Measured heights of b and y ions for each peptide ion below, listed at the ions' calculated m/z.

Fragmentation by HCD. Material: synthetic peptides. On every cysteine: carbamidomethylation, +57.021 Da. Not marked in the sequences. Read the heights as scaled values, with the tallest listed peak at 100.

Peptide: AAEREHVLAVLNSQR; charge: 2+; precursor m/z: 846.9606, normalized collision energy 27
175.119/33 (y1)
428.225/20 (b4)
489.262/14 (b9 2+)
557.268/20 (b5)
711.402/100 (y12 2+)
775.924/10 (y13 2+)
787.442/12 (y7)
793.395/10 (b7)
811.442/8 (y14 2+)
900.526/20 (y8)
999.595/13 (y9)
1076.585/18 (b10)
1136.653/22 (y10)
1189.669/10 (b11)
1265.696/18 (y11)
1518.802/12 (b14)

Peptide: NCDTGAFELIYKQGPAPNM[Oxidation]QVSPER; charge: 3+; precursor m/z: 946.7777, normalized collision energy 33
175.119/27 (y1)
275.081/100 (b2)
390.108/34 (b3)
401.214/46 (y3)
488.246/57 (y4)
491.155/13 (b4)
537.256/43 (y9 2+)
548.177/7 (b5)
587.315/19 (y5)
619.214/14 (b6)
649.812/5 (y12 2+)
715.373/21 (y6)
766.282/6 (b7)
777.888/24 (y14 2+)
859.420/24 (y15 2+)
862.409/11 (y7)
915.962/11 (y16 2+)
972.504/9 (y17 2+)
976.452/5 (y8)
1037.025/8 (y18 2+)
1073.504/52 (y9)
1110.560/9 (y19 2+)
1144.542/6 (y10)
1174.589/11 (y21 2+)
1241.594/29 (y11)
1282.626/7 (y23 2+)
1298.616/53 (y12)
1426.674/28 (y13)
1554.769/12 (y14)
1717.833/7 (y15)

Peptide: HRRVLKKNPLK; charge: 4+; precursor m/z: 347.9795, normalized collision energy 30
147.113/52 (y1)
179.128/37 (y3 2+)
225.638/10 (b3 2+)
260.197/40 (y2)
264.177/5 (b6 3+)
306.875/34 (b7 3+)
331.714/16 (b5 2+)
344.889/40 (b8 3+)
357.250/58 (y3)
377.240/35 (b9 3+)
395.762/52 (b6 2+)
414.935/22 (b10 3+)
459.809/100 (b7 2+)
516.831/64 (b8 2+)
662.421/6 (b5)

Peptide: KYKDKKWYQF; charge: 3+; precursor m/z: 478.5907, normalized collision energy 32
166.086/100 (y1)
292.166/15 (b2)
294.145/4 (y2)
332.195/1 (b5 2+)
396.242/3 (b6 2+)
420.261/2 (b3)
450.242/3 (y6 2+)
489.282/6 (b7 2+)
535.287/12 (b4)
570.814/27 (b8 2+)
571.803/8 (y8 2+)
634.843/17 (b9 2+)
653.335/10 (y9 2+)
663.382/9 (b5)
771.382/3 (y5)
899.477/2 (y6)
1014.504/4 (y7)

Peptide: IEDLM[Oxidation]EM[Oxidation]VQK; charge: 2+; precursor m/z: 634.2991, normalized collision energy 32
147.113/52 (y1)
243.134/100 (b2)
275.171/28 (y2)
358.161/83 (b3)
374.240/18 (y3)
399.180/6 (y6 2+)
455.722/8 (y7 2+)
521.275/23 (y4)
618.280/6 (b5)
650.318/42 (y5)
797.353/54 (y6)
910.437/23 (y7)
1025.464/100 (y8)
1154.507/44 (y9)

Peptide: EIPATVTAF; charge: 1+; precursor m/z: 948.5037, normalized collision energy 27
166.086/2 (y1)
243.134/5 (b2)
338.171/6 (y3)
340.187/3 (b3)
411.224/5 (b4)
437.239/4 (y4)
512.271/13 (b5)
538.287/4 (y5)
611.340/16 (b6)
706.377/100 (y7)
712.388/14 (b7)
783.425/21 (b8)

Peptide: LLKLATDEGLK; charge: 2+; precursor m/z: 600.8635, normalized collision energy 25
147.113/15 (y1)
227.175/34 (b2)
260.197/3 (y2)
317.218/6 (y3)
355.270/12 (b3)
446.261/19 (y4)
468.354/23 (b4)
487.779/100 (y9 2+)
539.392/7 (b5)
544.322/24 (y10 2+)
640.439/4 (b6)
662.336/17 (y6)
733.373/55 (y7)
755.466/8 (b7)
846.457/61 (y8)
974.552/33 (y9)
1054.614/5 (b10)

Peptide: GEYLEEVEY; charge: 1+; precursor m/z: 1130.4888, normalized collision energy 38
182.081/11 (y1)
187.071/79 (b2)
311.124/2 (y2)
350.135/100 (b3)
463.219/9 (b4)
592.261/6 (b5)
721.304/2 (b6)

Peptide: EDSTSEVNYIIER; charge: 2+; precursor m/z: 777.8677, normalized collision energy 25
175.119/11 (y1)
245.077/15 (b2)
304.162/25 (y2)
332.109/9 (b3)
417.246/43 (y3)
433.157/6 (b4)
520.189/5 (b5)
530.330/35 (y4)
561.793/3 (y9 2+)
612.317/3 (y10 2+)
649.231/9 (b6)
655.833/4 (y11 2+)
693.393/29 (y5)
748.300/7 (b7)
807.436/100 (y6)
862.342/3 (b8)
906.504/87 (y7)
1025.406/5 (b9)
1035.547/56 (y8)
1122.579/80 (y9)
1138.490/4 (b10)
1223.627/22 (y10)
1251.574/1 (b11)
1310.659/18 (y11)

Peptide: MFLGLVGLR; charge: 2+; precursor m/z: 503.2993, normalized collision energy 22
175.119/2 (y1)
279.116/68 (b2)
288.203/1 (y2)
345.224/14 (y3)
364.245/7 (y7 2+)
392.200/17 (b3)
437.779/5 (y8 2+)
444.293/21 (y4)
449.222/5 (b4)
557.377/9 (y5)
562.306/7 (b5)
614.398/65 (y6)
661.374/3 (b6)
718.396/1 (b7)
727.482/100 (y7)
874.551/21 (y8)

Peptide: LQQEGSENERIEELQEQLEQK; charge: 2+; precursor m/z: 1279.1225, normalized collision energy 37
147.113/28 (y1)
242.150/100 (b2)
275.171/47 (y2)
370.208/24 (b3)
404.214/27 (y3)
499.251/16 (b4)
517.298/36 (y4)
645.357/10 (y5)
771.855/4 (b13 2+)
772.347/12 (b7)
774.399/12 (y6)
902.458/5 (y7)
1171.534/15 (b10)
1413.661/22 (b12)
1542.703/42 (b13)
1783.846/6 (b15)
1785.898/5 (y14)
1912.888/7 (b16)

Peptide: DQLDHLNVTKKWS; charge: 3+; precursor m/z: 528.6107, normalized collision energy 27
106.050/14 (y1)
244.093/45 (b2)
292.129/8 (y2)
325.187/6 (y5 2+)
357.177/4 (b3)
374.721/3 (y6 2+)
418.698/3 (b7 2+)
420.224/6 (y3)
431.743/3 (y7 2+)
488.285/5 (y8 2+)
548.319/8 (y4)
556.814/20 (y9 2+)
614.328/35 (y10 2+)
646.852/4 (b11 2+)
649.367/11 (y5)
670.870/100 (y11 2+)
722.347/2 (b6)
739.891/7 (b12 2+)
748.435/3 (y6)
836.390/6 (b7)
862.478/4 (y7)

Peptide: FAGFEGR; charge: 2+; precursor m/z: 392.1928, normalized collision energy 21
175.119/1 (y1)
219.113/37 (b2)
232.140/5 (y2)
254.629/1 (y4 2+)
276.134/5 (b3)
283.140/1 (y5 2+)
318.659/2 (y6 2+)
361.183/7 (y3)
423.203/1 (b4)
508.251/6 (y4)
552.245/1 (b5)
565.273/100 (y5)
636.310/30 (y6)